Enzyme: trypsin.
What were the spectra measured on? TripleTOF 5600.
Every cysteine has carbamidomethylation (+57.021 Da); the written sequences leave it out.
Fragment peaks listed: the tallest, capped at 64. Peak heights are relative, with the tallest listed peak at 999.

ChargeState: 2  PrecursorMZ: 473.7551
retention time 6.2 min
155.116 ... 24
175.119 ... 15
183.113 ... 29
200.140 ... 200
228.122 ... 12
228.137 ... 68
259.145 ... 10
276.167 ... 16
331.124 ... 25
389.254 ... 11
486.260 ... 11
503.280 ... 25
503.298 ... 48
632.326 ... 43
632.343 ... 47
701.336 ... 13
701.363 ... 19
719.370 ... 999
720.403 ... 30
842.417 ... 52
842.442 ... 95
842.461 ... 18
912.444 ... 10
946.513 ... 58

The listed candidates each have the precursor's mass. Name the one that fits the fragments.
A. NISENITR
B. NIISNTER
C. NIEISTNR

A (NISENITR). b and y ions matched in the spectrum: 7 for A, 3 for B and 3 for C.

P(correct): 99%
Explained peaks: {"y1": 175.119, "a2": 200.140, "b2": 228.137, "y2-NH3": 259.145, "y2": 276.167, "y3": 389.254, "y4-NH3": 486.260, "y4": 503.298, "y5": 632.343, "y6-H2O": 701.363, "y6": 719.370}